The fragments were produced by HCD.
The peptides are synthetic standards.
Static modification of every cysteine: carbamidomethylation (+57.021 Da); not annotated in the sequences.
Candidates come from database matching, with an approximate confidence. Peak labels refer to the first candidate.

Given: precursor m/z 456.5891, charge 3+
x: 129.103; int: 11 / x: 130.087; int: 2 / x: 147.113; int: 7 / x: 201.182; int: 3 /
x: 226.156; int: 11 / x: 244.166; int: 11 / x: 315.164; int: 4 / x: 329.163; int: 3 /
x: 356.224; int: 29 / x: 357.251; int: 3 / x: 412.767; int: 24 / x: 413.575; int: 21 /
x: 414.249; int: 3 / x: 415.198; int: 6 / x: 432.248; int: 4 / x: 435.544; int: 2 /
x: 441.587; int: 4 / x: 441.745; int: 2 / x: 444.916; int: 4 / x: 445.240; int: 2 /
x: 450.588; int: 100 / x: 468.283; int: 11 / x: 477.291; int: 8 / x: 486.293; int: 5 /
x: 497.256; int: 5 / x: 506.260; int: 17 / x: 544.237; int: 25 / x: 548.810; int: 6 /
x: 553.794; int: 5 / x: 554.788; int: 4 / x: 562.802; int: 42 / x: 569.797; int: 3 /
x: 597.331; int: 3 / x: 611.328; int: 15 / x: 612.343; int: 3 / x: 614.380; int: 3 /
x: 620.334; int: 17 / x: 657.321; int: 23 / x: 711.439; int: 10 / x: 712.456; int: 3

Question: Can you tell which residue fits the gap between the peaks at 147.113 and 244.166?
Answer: The observed gap, 97.053, agrees with the residue mass of proline (P), 97.053.

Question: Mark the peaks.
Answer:
129.103: y1-H2O
130.087: y1-NH3
147.113: y1
226.156: y2-H2O
244.166: y2
329.163: b5^2
356.224: y6^2
357.251: y3
412.767: y7^2
413.575: y10^3
415.198: b3
450.588: prec-H2O^3
468.283: y4-H2O
477.291: y8^2
486.293: y4
497.256: b8-H2O^2
506.260: b8^2
544.237: b4
553.794: b9-H2O^2
562.802: b9^2
611.328: b10^2
657.321: b5
711.439: y6

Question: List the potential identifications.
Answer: EREELPKEIPK
Reliability: confident, 99%
Alternatives: none in contention